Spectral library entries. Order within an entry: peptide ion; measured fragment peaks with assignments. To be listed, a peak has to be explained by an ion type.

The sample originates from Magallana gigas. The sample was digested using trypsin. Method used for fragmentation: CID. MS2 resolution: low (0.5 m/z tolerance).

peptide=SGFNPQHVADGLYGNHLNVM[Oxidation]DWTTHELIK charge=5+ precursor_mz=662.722
815.38(27.0) [y21^3]
791.67(28.3) [y20^3]
755.81(100.0) [b21-H2O^3]
751.40(15.2) [b7-NH3]
722.75(25.1) [b14^2]
696.72(37.1) [y17^3]
406.16(5.2) [b4]
Confidence: secure, 98%